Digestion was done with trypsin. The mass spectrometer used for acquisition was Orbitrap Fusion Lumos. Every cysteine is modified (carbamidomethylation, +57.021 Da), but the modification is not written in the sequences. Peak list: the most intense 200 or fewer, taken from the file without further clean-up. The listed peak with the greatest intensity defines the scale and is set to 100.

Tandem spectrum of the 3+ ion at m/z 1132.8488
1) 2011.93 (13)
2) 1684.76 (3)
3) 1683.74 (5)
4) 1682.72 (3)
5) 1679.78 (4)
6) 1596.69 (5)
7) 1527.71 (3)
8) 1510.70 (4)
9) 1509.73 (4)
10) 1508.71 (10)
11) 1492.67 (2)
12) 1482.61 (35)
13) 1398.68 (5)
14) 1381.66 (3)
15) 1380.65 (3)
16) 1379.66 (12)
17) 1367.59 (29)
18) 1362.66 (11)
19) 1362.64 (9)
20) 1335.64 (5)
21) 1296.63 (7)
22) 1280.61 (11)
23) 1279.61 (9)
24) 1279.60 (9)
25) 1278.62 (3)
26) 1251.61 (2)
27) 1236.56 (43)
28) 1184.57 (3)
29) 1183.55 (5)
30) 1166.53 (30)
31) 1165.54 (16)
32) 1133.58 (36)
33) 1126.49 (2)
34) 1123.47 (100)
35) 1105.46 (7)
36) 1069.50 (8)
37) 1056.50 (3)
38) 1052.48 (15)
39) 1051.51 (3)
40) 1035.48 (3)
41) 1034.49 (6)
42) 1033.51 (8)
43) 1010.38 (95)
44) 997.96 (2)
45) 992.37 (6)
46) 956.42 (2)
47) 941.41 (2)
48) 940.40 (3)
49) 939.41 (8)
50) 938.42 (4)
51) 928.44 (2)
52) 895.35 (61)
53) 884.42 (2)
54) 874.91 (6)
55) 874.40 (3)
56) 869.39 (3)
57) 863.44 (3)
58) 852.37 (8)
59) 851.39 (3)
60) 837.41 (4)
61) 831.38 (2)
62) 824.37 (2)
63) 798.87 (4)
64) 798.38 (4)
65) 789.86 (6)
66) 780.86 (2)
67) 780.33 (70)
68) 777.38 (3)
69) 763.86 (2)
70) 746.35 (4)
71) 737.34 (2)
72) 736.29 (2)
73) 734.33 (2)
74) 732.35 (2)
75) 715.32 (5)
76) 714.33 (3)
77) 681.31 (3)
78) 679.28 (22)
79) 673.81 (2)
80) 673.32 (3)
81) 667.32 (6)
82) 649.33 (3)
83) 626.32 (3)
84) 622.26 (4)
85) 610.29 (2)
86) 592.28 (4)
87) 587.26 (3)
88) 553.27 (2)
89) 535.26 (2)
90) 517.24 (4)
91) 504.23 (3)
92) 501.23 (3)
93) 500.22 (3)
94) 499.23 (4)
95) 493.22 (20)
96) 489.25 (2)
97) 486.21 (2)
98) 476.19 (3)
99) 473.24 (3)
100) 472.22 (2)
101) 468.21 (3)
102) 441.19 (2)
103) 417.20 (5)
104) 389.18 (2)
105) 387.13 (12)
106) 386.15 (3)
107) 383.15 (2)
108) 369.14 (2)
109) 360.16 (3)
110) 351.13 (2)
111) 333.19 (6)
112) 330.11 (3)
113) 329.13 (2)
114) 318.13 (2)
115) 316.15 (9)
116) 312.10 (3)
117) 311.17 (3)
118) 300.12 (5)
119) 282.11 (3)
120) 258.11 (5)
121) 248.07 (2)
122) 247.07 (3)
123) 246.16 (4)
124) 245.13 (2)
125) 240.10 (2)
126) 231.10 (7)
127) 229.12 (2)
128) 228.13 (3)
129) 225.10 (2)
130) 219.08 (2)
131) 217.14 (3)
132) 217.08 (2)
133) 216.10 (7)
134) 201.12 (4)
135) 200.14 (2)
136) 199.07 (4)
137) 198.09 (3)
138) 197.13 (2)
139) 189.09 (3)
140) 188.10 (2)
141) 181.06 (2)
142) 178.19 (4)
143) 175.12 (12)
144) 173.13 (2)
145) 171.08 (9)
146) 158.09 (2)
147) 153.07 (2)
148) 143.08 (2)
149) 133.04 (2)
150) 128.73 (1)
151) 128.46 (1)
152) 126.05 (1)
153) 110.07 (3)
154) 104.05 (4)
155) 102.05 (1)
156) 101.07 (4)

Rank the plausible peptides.
QSMGLSQHSLNLTESTSLDMLLDDTGECSAR (confident)

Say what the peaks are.
101.07 a1
102.05 E immonium
104.05 M immonium
110.07 H immonium
133.04 C(cam) immonium
158.09 y1-NH3
171.08 int(ST-H2O)
173.13 int(LS-CO)
175.12 y1
188.10 a2
189.09 int(ST)
198.09 b2-H2O
199.07 b2-NH3
200.14 int(LN-CO)
201.12 int(LS)
216.10 b2
217.08 int(ES)
217.14 int(ML-CO)
219.08 int(SM)
225.10 int(HS)
228.13 int(LN)
229.12 int(LD)
231.10 int(TE)
245.13 int(ML)
246.16 y2
247.07 int(DM)
248.07 int(CS)
300.12 int(TES-H2O)
316.15 int(SLD)
318.13 int(TES)
329.13 b3-H2O
330.11 b3-NH3
333.19 y3
360.16 int(LDM)
386.15 b4-H2O
387.13 b4-NH3
389.18 int(SMGL)
417.20 int(TSLD)
473.24 int(LDML)
476.19 y4-NH3
489.25 a5
493.22 y4
499.23 b5-H2O
500.22 b5-NH3
517.24 b5
592.28 b11^2+
622.26 y5
679.28 y6
714.33 b7-H2O
763.86 b14^2+
780.33 y7
798.38 b15-H2O^2+
798.87 b15-NH3^2+
851.39 b8-H2O
852.37 b8-NH3
869.39 b8
895.35 y8
938.42 b9-H2O
956.42 b9
992.37 y9-H2O
1010.38 y9
1052.48 b10-NH3
1069.50 b10
1105.46 y10-H2O
1123.47 y10
1165.54 b11-H2O
1166.53 b11-NH3
1183.55 b11
1236.56 y11
1278.62 b12-H2O
1279.61 b12-NH3
1280.61 b12-NH3 isotope
1296.63 b12
1367.59 y12
1379.66 b13-H2O
1380.65 b13-NH3
1381.66 b13-NH3 isotope
1482.61 y13
1508.71 b14-H2O
1682.72 y15
2011.93 b19-H2O

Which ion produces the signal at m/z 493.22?
The ion observed at m/z 493.22 is y4. It represents the last 4 residues (CSAR), charge 1+.

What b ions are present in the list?
b2, b5, b8, b9, b10, b11, b12 and b14.